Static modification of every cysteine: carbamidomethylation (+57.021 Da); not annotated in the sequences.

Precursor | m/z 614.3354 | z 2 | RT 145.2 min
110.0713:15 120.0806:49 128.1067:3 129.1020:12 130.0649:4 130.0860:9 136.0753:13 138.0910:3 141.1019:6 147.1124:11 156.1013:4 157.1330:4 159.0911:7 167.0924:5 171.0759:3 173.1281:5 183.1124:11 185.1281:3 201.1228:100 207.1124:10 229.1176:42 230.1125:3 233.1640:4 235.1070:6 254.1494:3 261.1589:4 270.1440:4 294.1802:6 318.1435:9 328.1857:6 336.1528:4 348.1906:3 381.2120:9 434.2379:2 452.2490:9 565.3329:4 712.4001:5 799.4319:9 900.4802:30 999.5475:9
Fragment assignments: y(1) at 147.1124, y(2) at 294.1802, y(3) at 381.2120, y(4) at 452.2490, y(5) at 565.3329, y(6) at 712.4001, y(7) at 799.4319, y(8) at 900.4802, y(9) at 999.5475, b(2) at 229.1176, b(3) at 328.1857, y(1)-H2O at 129.1020, y(1)-NH3 at 130.0860, y(4)-H2O at 434.2379, y(6)-NH3++ at 348.1906, a(2) at 201.1228, IA-CO internal at 157.1330, IA internal at 185.1281, SF-CO internal at 207.1124, FI-CO internal at 233.1640, SF internal at 235.1070, FI internal at 261.1589, TSF-H2O internal at 318.1435, TSF internal at 336.1528, imm F at 120.0806
Rank 1: DLVTSFIASFK
Conf.: very strong, 99%
Formula: C58H90N12O17
Explained intensity: 81%
Bonds covered: 9 of 10
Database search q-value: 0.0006
Neutral mass: 1226.656 Da
Order not fixed by the main ion series: D1-L2

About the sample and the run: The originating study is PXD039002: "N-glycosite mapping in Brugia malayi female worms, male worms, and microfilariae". The sample originates from Brugia malayi. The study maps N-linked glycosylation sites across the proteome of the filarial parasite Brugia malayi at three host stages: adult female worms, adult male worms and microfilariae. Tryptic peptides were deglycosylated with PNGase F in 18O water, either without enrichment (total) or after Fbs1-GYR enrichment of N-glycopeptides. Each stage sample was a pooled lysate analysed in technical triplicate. The sample: material: microfilariae; time: microfilariae; treatment: PNGase F deglycosylation in 18O water; extract: total tryptic peptides (no enrichment). Enzyme: trypsin. Fragment spectra were generated by HCD and measured on Q Exactive.